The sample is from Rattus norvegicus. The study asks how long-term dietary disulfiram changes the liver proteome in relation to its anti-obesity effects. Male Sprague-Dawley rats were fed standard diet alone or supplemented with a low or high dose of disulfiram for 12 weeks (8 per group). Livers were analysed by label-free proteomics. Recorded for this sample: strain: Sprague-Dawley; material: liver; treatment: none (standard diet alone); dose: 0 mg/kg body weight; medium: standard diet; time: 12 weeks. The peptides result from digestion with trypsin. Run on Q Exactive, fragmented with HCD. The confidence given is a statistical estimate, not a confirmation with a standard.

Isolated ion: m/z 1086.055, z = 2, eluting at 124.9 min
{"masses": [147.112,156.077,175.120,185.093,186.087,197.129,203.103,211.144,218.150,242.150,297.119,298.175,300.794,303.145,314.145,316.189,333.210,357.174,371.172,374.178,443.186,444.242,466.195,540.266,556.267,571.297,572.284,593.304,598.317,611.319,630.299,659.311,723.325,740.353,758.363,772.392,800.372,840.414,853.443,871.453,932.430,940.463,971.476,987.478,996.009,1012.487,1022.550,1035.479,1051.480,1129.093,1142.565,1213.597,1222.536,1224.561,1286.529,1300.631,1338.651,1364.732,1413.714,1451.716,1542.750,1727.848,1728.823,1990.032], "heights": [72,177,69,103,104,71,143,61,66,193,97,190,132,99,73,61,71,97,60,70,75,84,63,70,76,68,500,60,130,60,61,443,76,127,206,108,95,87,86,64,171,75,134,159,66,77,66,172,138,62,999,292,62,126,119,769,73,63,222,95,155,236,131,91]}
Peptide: TTIQGQEISAPIC(+57.02)ISPTAFH
Confidence in the match: good
Monoisotopic mass: 2170.0729 Da; Matched intensity: 68%; Bond coverage: 15 of 19; Protein: 2-Hydroxyacid oxidase 2 (Hao2, Q07523); Position in protein: 62-81; Residues whose order the peaks leave open: G5-Q6, P11-I12, P16-T17
Peak annotations:
156.077	y1
303.145	y2
374.178	y3
572.284	y5
659.311	y6
772.392	y7
932.430	y8
1142.565	y10
1213.597	y11
1300.631	y12
1413.714	y13
1542.750	y14
1727.848	y16
203.103	b2
316.189	b3
444.242	b4
758.363	b7
871.453	b8
185.093	b2-H2O
298.175	b3-H2O
611.319	b6-H2O
740.353	b7-H2O
853.443	b8-H2O
940.463	b9-H2O
1012.487	b10-NH3
186.087	internal QG
211.144	internal PI
242.150	internal IQ
314.145	internal QGQ
357.174	internal SPTA
371.172	internal PIC(+57.02)
443.186	internal QGQE